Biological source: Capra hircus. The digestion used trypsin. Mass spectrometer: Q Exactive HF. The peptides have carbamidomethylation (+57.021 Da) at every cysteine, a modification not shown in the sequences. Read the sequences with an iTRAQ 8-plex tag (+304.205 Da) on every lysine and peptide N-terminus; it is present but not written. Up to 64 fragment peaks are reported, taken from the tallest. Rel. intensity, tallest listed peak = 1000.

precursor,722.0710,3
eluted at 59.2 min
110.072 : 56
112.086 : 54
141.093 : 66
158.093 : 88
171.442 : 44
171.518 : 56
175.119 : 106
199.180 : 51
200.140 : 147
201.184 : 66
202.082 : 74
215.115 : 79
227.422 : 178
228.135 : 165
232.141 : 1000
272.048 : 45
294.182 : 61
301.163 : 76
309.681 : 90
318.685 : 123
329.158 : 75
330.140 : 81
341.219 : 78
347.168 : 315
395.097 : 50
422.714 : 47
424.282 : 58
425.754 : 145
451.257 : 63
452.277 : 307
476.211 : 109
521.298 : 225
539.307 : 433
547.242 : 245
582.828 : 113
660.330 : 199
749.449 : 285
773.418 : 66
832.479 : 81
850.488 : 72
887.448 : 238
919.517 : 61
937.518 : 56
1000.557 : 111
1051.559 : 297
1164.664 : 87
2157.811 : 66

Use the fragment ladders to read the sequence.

The 3+ precursor ion, m/z 722.0710, has neutral mass 2163.191 Da.

y ladder (C-terminus first), start = water + proton (19.018):
y1 175.119: +156.101 = R
y2 232.141: +57.022 = G
y3 347.168: +115.027 = tentatively D
y4 476.211: +129.043 = E
y5 547.242: +71.031 = A
y6 660.330: +113.088 = L/I
y7 773.418: +113.088 = L/I
y8 887.448: +114.030 = N
Interval from the last y ion to the full peptide (MH+): 1276.75 = a gap, not read here

The b ladder begins at 1.007 (a proton) and is read from the N-terminus:
b1 452.277: +451.270 = F with the terminal +304.21
b2 539.307: +87.030 = S
b4 749.449: +210.142 = maybe L/I + P; order not shown
b5 850.488: +101.039 = T
b6 937.518: +87.030 = S
b7 1051.559: +114.041 = N

From b 1051.559, y 887.448 and the neutral mass: 226.20 = a gap, not read here

Together the steps give FS(210.142 Da)TSN(226.20 Da)NLLAE(115.027 Da)GR, with each open stretch written as its mass. Any L could be I.

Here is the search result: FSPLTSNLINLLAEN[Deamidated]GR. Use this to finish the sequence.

PL weighs 210.137, for the gap of 210.142.
LI weighs 226.168, for the gap of 226.20.
N[Deamidated] weighs 115.027, for the gap of 115.027.
Its calculated mass is 2163.184 Da, and the precursor gives 2163.191.

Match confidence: firm
Peak assignments: {"112.086": "imm. R-17", "158.093": "y1-17", "175.119": "y1", "200.140": "int NL-28", "202.082": "int SN", "215.115": "y2-17", "228.135": "int NL", "232.141": "y2", "329.158": "y3-18", "330.140": "y3-17", "341.219": "int NLI", "347.168": "y3", "424.282": "a1", "452.277": "b1", "476.211": "y4", "521.298": "b2-18", "539.307": "b2", "547.242": "y5", "660.330": "y6", "749.449": "b4", "773.418": "y7", "832.479": "b5-18", "850.488": "b5", "887.448": "y8", "919.517": "b6-18", "937.518": "b6", "1000.557": "y9", "1051.559": "b7", "1164.664": "b8"}